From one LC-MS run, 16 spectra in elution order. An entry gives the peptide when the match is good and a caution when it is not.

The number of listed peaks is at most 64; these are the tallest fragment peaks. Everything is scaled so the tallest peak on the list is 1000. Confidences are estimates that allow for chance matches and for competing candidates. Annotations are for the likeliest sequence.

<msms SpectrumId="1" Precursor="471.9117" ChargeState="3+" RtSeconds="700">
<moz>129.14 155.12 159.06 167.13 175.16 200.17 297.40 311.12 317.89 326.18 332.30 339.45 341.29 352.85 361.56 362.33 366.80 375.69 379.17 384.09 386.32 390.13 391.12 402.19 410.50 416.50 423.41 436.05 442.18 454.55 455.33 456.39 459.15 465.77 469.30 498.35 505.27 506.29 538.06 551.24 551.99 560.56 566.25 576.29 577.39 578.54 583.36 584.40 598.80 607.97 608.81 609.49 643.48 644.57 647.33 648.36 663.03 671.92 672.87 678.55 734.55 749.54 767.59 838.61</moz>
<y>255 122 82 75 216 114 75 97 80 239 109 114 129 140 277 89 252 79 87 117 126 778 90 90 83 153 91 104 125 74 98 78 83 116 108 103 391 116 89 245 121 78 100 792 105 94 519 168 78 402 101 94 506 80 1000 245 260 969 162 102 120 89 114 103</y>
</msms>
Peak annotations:
m/z 175.16: y1 +R
m/z 390.13: y3 +SQ
m/z 505.27: y4 +D
m/z 576.29: y5 +A
m/z 647.33: y6 +A
m/z 416.50: y8++ +PS
m/z 551.24: y10++ +RN
m/z 607.97: y11++ +L
m/z 643.48: y12++ +A
m/z 671.92: y13++ +G
m/z 129.14: b2 +AG
m/z 200.17: b3 +A
m/z 469.30: b5 +LR
m/z 583.36: b6 +N
m/z 455.33: b10++
m/z 598.80: y11-H2O++
m/z 391.12: y3 13C
m/z 506.29: y4 13C
m/z 577.39: y5 13C
m/z 584.40: b6 13C
m/z 648.36: y6 13C
Putative peptide: AGALRNPSAADSQR (confidence 0.99)
Bonds covered: 11 of 13 | Protein's organism: Methylorubrum extorquens

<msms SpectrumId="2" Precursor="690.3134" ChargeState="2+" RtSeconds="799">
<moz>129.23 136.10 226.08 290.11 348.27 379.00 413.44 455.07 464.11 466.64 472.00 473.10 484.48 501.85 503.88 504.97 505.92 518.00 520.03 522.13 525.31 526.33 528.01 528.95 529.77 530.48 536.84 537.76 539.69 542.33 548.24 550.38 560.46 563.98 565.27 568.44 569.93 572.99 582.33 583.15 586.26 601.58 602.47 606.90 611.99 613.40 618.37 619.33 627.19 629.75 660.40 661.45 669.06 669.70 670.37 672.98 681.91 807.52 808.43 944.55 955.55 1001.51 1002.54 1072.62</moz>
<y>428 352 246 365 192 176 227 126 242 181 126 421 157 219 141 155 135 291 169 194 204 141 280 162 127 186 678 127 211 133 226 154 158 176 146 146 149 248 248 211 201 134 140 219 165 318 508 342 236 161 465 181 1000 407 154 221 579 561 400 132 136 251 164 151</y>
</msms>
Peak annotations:
m/z 348.27: y3 +SNK
m/z 548.24: y5 +AE
m/z 619.33: y6 +A
m/z 807.52: y8 +ST
m/z 944.55: y9 +H
m/z 473.10: y9++
m/z 1001.51: y10 +G
m/z 1072.62: y11 +A
m/z 536.84: y11++
m/z 618.37: y12++ +Y
m/z 379.00: b3 +(carb)-TYA
m/z 660.40: b6 +GHS
m/z 129.23: y1-H2O
m/z 290.11: b2-H2O
m/z 136.10: Y immonium
m/z 661.45: b6 13C
m/z 1002.54: y10 13C
Putative peptide: (carb)-TYAGHSTAAESNK (confidence 0.90)
Bonds covered: 9 of 12 | Protein's organism: Methylorubrum extorquens

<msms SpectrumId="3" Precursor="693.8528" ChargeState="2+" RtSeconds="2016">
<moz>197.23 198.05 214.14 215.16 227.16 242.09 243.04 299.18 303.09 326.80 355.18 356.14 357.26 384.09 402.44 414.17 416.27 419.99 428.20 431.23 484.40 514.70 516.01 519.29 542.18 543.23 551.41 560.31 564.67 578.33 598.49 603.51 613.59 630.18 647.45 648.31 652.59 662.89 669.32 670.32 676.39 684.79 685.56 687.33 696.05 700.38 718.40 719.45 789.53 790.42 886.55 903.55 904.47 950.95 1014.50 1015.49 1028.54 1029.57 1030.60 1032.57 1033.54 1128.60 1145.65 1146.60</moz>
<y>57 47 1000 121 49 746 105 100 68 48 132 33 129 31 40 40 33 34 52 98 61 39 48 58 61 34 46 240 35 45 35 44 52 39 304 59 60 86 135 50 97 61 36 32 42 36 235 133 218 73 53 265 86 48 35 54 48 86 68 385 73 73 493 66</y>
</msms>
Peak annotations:
m/z 303.09: y3 +GAR
m/z 431.23: y4 +Q
m/z 560.31: y5 +E
m/z 647.45: y6 +S
m/z 718.40: y7 +A
m/z 789.53: y8 +A
m/z 903.55: y9 +N
m/z 1032.57: y10 +E
m/z 1145.65: y11 +L
m/z 242.09: b2 +(cam)-AL
m/z 355.18: b3 +L
m/z 484.40: b4 +E
m/z 598.49: b5 +N
m/z 669.32: b6 +A
m/z 414.17: y4-NH3
m/z 700.38: y7-H2O
m/z 1014.50: y10-H2O
m/z 1015.49: y10-NH3
m/z 1128.60: y11-NH3
m/z 214.14: a2
m/z 356.14: b3 13C
m/z 648.31: y6 13C
m/z 670.32: b6 13C
m/z 719.45: y7 13C
m/z 790.42: y8 13C
m/z 904.47: y9 13C
m/z 1033.54: y10 13C
m/z 1146.60: y11 13C
Putative peptide: (cam)-ALLENAASEQGAR (confidence 0.65)

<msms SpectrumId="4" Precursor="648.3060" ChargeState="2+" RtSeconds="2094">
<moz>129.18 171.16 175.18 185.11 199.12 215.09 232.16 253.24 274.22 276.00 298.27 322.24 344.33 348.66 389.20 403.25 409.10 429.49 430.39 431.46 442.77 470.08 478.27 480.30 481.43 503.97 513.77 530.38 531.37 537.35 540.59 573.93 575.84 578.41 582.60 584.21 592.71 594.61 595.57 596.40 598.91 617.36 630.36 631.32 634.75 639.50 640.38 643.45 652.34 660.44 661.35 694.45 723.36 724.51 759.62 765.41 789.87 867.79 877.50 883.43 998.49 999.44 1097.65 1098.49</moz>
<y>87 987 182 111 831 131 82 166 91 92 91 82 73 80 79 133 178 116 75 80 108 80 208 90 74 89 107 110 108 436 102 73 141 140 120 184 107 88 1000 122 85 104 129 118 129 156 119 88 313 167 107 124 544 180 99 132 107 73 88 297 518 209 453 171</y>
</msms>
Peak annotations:
m/z 175.18: y1 +R
m/z 480.30: y4 +AAY
m/z 537.35: y5 +G
m/z 652.34: y6 +N(deam)
m/z 723.36: y7 +A
m/z 883.43: y8 +C(cam)
m/z 998.49: y9 +D
m/z 1097.65: y10 +V
m/z 598.91: y11++ +V
m/z 199.12: b2 +VV
m/z 298.27: b3 +V
m/z 171.16: a2
m/z 639.50: parent-H2O++
m/z 724.51: y7 13C
m/z 999.44: y9 13C
m/z 1098.49: y10 13C
Putative peptide: VVVDC(cam)AN(deam)GAAYR (confidence 0.99)
Bonds covered: 9 of 11 | Protein's organism: Methylorubrum extorquens

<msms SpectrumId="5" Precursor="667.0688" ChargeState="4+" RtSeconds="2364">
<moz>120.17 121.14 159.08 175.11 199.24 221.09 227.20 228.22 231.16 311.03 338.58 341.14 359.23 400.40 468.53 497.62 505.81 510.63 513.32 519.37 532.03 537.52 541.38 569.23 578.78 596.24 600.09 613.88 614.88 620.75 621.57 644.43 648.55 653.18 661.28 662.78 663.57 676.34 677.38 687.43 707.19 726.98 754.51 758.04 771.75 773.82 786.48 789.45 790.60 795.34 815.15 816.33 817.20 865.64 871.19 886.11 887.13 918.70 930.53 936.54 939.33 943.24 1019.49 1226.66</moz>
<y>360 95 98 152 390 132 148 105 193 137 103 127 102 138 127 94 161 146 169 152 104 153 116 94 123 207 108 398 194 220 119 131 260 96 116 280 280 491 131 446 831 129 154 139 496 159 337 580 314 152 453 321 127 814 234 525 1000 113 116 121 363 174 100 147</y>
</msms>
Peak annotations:
m/z 175.11: y1 +R
m/z 505.81: y9++
m/z 1226.66: y11 +SE
m/z 613.88: y11++
m/z 707.19: y13++ +SV
m/z 771.75: y14++ +E
m/z 815.15: y15++ +S
m/z 865.64: y16++ +T
m/z 939.33: y17++ +F
m/z 311.03: b2 +(cam)-PR
m/z 513.32: b4 +SD
m/z 676.34: b5 +Y
m/z 789.45: b6 +L
m/z 936.54: b7 +F
m/z 519.37: b8++ +T
m/z 359.23: y3-H2O
m/z 1019.49: b8-H2O
m/z 120.17: F immonium
m/z 677.38: b5 13C
m/z 790.60: b6 13C
Putative peptide: (cam)-PRSDYLFTSESVSEGHPDKVSDR (confidence 0.60)

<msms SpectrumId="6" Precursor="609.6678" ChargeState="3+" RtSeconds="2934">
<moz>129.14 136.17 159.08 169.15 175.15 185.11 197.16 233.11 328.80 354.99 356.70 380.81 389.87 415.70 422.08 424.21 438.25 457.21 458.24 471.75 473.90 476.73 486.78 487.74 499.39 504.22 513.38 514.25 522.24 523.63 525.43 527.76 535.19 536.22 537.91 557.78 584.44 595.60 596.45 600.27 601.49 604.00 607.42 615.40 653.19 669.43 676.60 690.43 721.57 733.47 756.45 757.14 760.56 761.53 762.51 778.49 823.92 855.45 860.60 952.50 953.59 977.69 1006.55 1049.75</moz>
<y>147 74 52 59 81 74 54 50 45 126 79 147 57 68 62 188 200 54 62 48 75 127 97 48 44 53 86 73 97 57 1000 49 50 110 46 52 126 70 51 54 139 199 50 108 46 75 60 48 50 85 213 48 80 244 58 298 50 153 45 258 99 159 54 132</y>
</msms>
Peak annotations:
m/z 175.15: y1 +R
m/z 499.39: y4 +NPL
m/z 669.43: y6 +GI
m/z 756.45: y7 +S
m/z 855.45: y8 +V
m/z 952.50: y9 +P
m/z 476.73: y9++
m/z 1049.75: y10 +P
m/z 525.43: y10++
m/z 721.57: y13++ +TKY
m/z 129.14: b2++ +(carb)-RG
m/z 615.40: b5 +ETK
m/z 778.49: b6 +Y
m/z 389.87: b6++
m/z 438.25: b7++ +P
m/z 486.78: b8++ +P
m/z 536.22: b9++ +V
m/z 761.53: b14-H2O++ or b6-NH3
m/z 604.00: parent-H2O+++
m/z 136.17: Y immonium
m/z 953.59: y9 13C
Putative peptide: (carb)-RGETKYPPVSGINPLR (confidence 0.60); RGETK(carb)YPPVSGINPLR (confidence 0.15)
These differ only in where the modification sits.

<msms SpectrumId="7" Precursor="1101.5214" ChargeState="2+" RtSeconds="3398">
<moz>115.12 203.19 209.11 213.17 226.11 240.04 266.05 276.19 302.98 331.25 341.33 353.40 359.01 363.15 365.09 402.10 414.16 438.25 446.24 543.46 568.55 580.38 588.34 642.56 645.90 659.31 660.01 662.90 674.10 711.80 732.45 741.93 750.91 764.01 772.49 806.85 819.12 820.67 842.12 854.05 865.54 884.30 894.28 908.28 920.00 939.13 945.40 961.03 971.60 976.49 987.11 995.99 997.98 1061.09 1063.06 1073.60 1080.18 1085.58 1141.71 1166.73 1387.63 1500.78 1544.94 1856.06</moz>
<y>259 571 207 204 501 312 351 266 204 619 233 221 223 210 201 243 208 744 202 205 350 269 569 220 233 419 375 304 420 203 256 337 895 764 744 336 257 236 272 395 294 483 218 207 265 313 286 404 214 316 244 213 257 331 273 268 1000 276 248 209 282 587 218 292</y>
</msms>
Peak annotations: -
Putative peptide: none found

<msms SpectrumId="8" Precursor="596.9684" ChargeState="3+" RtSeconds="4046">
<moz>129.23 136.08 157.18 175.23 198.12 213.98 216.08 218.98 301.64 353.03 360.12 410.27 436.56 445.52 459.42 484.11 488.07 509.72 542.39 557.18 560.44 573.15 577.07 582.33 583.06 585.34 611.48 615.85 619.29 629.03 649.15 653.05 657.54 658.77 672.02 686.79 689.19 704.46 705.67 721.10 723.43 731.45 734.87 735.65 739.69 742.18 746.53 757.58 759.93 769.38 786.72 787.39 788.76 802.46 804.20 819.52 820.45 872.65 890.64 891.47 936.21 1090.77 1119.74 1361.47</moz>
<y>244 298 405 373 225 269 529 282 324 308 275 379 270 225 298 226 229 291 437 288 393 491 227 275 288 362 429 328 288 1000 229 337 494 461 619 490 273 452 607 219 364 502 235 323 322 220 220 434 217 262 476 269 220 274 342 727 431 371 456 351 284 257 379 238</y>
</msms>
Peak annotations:
m/z 175.23: y1 +R
m/z 459.42: y3 +FH
m/z 560.44: y4 +T
m/z 704.46: y6 +GS
m/z 353.03: y6++
m/z 819.52: y7 +D
m/z 890.64: y8 +A
m/z 788.76: y14++
m/z 542.39: b5
m/z 739.69: b14++
m/z 802.46: y7-NH3
m/z 820.45: y7 13C
Putative peptide: (carb)-AVSKIEDIADGSTFHR (confidence 0.85)
Bonds covered: 9 of 15

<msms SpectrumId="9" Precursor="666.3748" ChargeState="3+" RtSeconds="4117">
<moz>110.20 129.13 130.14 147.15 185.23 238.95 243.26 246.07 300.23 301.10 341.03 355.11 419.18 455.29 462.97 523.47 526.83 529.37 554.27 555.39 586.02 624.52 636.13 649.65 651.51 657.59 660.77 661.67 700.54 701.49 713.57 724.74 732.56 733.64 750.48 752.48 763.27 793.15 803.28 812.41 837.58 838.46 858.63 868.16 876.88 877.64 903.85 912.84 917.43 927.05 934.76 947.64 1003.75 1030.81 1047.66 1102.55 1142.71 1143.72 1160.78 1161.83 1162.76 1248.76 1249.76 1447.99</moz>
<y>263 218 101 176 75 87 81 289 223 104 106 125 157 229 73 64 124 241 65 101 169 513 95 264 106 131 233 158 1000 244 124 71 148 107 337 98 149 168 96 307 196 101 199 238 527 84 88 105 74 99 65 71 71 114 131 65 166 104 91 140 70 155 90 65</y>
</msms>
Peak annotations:
m/z 147.15: y1 +K
m/z 700.54: y6
m/z 837.58: y7 +H
m/z 624.52: y11++
m/z 1447.99: y13 +TV
m/z 724.74: y13++
m/z 793.15: y14++ +H
m/z 529.37: y14+++
m/z 586.02: y16+++ +GL
m/z 934.76: y17++ +L
m/z 243.26: b2 +(fo)-TL
m/z 300.23: b3 +G
m/z 651.51: b6 +LHT
m/z 750.48: b7 +V
m/z 1047.66: b10 +PVT
m/z 1160.78: b11 +L
m/z 649.65: b12++ +H
m/z 812.41: b15++ +PEV
m/z 876.88: b16++ +E
m/z 129.13: y1-H2O
m/z 732.56: b7-H2O
m/z 1142.71: b11-H2O
m/z 660.77: parent-H2O+++
m/z 110.20: H immonium
m/z 701.49: y6 13C
m/z 838.46: y7 13C
m/z 1143.72: b11-H2O 13C
Putative peptide: (fo)-TLGLHTVPVTLHPEVEVK (confidence 0.80)

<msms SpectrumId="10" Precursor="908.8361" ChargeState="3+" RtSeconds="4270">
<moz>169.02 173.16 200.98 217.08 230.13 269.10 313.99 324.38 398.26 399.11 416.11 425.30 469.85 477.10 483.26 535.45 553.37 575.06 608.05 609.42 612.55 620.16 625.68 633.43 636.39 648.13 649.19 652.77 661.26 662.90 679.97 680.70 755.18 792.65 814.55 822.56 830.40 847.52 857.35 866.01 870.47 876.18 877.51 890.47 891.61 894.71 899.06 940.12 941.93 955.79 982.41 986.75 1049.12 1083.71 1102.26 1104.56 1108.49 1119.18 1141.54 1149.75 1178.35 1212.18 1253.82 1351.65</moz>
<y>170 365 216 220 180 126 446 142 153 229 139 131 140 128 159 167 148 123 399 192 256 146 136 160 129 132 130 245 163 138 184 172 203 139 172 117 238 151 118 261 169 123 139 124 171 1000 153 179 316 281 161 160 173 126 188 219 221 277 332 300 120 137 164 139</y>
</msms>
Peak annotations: -
Putative peptide: unidentified

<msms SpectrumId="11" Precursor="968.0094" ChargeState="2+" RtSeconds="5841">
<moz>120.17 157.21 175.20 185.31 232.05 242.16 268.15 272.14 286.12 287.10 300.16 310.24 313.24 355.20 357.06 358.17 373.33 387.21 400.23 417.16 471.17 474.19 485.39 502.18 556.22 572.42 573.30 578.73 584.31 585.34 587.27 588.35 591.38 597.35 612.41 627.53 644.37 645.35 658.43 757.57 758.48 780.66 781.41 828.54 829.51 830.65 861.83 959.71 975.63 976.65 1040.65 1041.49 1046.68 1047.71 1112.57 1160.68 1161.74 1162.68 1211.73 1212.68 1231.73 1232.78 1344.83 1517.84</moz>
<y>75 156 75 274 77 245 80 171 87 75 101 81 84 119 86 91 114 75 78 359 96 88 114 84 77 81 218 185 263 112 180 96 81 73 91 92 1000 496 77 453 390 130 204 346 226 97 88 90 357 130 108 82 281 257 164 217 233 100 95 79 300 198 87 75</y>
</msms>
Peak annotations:
m/z 175.20: y1 +R
m/z 232.05: y2 +G
m/z 417.16: y4 +NA
m/z 587.27: y6 +GI
m/z 644.37: y7 +G
m/z 757.57: y8 +I
m/z 828.54: y9 +A
m/z 975.63: y10 +F
m/z 1046.68: y11 +A
m/z 1160.68: y12 +N
m/z 1231.73: y13 +A
m/z 1344.83: y14 +L
m/z 185.31: b2 +AL
m/z 272.14: b3 +S
m/z 591.38: b6 +FN(deam)G
m/z 286.12: y3-NH3
m/z 400.23: y4-NH3
m/z 573.30: b6-H2O
m/z 157.21: a2 or y1-H2O
m/z 120.17: F immonium
m/z 645.35: y7 13C
m/z 829.51: y9 13C
m/z 976.65: y10 13C
m/z 1232.78: y13 13C
Putative peptide: ALSFN(deam)GLANAFAIGGINAGR (confidence 0.95)
Bonds covered: 14 of 19

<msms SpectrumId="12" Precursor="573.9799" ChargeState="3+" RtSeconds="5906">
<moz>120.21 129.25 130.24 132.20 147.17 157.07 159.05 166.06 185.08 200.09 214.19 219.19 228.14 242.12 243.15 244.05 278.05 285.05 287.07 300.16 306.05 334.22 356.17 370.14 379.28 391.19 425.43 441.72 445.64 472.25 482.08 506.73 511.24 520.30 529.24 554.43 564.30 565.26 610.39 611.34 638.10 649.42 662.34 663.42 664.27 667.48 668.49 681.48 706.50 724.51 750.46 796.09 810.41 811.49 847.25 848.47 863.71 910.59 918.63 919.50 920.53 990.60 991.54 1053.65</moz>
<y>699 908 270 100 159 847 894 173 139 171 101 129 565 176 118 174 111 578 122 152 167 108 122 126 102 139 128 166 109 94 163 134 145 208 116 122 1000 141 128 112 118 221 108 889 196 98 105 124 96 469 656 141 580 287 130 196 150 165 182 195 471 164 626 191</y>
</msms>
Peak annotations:
m/z 147.17: y1 +K
m/z 379.28: y3 +TM
m/z 564.30: y5 +GQ
m/z 663.42: y6 +V
m/z 810.41: y7 +F
m/z 1053.65: y9 +GW
m/z 554.43: b5
m/z 667.48: b6 +L
m/z 724.51: b7 +G
m/z 910.59: b8 +W
m/z 129.25: y1-H2O
m/z 649.42: b6-H2O
m/z 706.50: b7-H2O
m/z 120.21: F immonium
m/z 159.05: W immonium
m/z 565.26: y5 13C
m/z 664.27: y6 13C
m/z 811.49: y7 13C
Putative peptide: (carb)-AKPTLLGWFVGQTMK (confidence 0.55)

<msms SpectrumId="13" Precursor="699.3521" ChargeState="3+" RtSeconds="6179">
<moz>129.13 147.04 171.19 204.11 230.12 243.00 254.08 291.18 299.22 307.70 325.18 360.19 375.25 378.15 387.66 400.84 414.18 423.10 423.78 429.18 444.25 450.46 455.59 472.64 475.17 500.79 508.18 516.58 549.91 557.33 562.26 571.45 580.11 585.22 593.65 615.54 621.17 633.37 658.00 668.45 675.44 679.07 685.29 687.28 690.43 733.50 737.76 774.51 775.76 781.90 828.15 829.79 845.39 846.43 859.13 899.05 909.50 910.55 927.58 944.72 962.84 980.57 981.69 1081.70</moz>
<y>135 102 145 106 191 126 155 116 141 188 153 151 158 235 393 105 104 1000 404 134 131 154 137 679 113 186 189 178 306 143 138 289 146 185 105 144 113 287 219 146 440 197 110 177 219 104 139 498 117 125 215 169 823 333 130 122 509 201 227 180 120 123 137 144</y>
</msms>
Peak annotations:
m/z 147.04: y1 +K
m/z 291.18: y3 +GS
m/z 378.15: y4 +S
m/z 562.26: y6 +LA
m/z 633.37: y7 +A
m/z 909.50: y9 +FE
m/z 980.57: y10 +A
m/z 1081.70: y11 +T
m/z 675.44: b7
m/z 774.51: b8 +V
m/z 387.66: b8++
m/z 845.39: b9 +A
m/z 423.10: b9++
m/z 472.64: b10++ +V
m/z 508.18: b11++ +A
m/z 129.13: y1-H2O
m/z 360.19: y4-H2O
m/z 549.91: b12-H2O++
m/z 846.43: b9 13C
m/z 910.55: y9 13C
Putative peptide: (carb)-GHPDPGAVAVATAFEALASGSK (confidence 0.80)

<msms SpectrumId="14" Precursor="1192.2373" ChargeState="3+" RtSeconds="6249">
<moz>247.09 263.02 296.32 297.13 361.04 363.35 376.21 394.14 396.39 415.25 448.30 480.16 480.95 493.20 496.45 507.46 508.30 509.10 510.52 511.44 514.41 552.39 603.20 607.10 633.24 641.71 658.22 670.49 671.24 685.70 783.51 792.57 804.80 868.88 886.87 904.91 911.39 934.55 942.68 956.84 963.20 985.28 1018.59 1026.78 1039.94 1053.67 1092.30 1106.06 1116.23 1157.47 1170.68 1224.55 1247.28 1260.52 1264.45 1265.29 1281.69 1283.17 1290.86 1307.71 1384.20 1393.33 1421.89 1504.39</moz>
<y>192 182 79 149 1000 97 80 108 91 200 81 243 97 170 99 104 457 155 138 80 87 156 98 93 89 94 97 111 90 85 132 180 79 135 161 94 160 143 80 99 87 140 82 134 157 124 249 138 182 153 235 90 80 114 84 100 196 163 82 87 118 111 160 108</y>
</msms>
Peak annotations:
m/z 496.45: y4
m/z 911.39: y8
m/z 1281.69: y12
m/z 1106.06: y21++
m/z 1264.45: y25++
m/z 361.04: b3 +(carb)-AMD
m/z 508.30: b4 +F
m/z 607.10: b5 or y17-H2O+++
m/z 1026.78: y9 or b19++
m/z 1053.67: b20-H2O++ or y20-H2O++
Putative peptide: (carb)-AMDFVQGQQTSGASSISQWAAVAALDGTQEHLAR (confidence 0.40)

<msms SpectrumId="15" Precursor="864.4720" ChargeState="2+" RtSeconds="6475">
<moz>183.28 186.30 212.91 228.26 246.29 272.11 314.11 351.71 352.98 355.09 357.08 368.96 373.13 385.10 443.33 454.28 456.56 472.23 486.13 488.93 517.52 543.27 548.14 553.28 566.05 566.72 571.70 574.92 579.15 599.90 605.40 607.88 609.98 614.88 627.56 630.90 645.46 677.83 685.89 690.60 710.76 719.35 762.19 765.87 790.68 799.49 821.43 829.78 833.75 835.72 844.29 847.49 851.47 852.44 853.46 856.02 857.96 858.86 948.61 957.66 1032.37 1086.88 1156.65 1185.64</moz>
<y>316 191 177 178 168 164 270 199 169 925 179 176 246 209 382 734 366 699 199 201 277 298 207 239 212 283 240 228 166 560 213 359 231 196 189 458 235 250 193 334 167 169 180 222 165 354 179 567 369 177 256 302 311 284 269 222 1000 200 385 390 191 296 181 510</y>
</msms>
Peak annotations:
m/z 957.66: y8
m/z 1185.64: y10 +VE
m/z 272.11: b2 +(carb)-VE
m/z 373.13: b3 +T
m/z 472.23: b4 +V
m/z 543.27: b5 +A
m/z 355.09: b3-H2O
m/z 454.28: b4-H2O
Putative peptide: (carb)-VETVAVEPMLTVLQR (confidence 0.40)

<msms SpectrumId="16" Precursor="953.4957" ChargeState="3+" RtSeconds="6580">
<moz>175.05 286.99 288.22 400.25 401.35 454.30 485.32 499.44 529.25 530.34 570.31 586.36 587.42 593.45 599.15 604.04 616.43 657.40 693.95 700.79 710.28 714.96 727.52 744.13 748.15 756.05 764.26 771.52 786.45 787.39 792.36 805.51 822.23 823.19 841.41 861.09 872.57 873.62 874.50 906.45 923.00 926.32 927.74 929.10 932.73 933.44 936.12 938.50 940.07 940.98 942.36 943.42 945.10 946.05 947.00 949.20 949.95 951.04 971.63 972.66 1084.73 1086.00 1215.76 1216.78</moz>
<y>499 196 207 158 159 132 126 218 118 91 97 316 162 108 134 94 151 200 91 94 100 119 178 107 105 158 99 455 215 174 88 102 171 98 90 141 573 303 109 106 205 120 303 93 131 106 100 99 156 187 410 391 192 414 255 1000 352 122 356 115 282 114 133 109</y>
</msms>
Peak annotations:
m/z 175.05: y1 +R
m/z 288.22: y2 +I
m/z 401.35: y3 +L
m/z 586.36: y5 +GQ
m/z 771.52: y7 +NA
m/z 872.57: y8 +T
m/z 971.63: y9 +V
m/z 1084.73: y10 +L
m/z 1215.76: y11 +M
m/z 400.25: b4
m/z 499.44: b5 +V
m/z 570.31: b6 +A
m/z 657.40: b7 or y6
m/z 786.45: y14++ or b8-H2O
m/z 587.42: y5 13C
m/z 873.62: y8 13C
m/z 972.66: y9 13C
m/z 1216.78: y11 13C
Putative peptide: N(deam)GNLVASFPVEASDQIMLVTNAGQLIR (confidence 0.75); NGN(deam)LVASFPVEASDQIMLVTNAGQLIR (confidence 0.20)
These differ only in where the modification sits.
Protein's organism: Methylorubrum extorquens

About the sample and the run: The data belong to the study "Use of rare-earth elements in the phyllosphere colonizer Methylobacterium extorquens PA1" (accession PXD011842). Organism of origin: Methylorubrum extorquens PA1. Recorded for this sample: strain: PA1; material: bacterial cells. Proteins were subjected to digestion with trypsin. Spectra from Orbitrap Fusion, fragmentation method HCD. The fragment scans are low resolution (about ±0.5 m/z).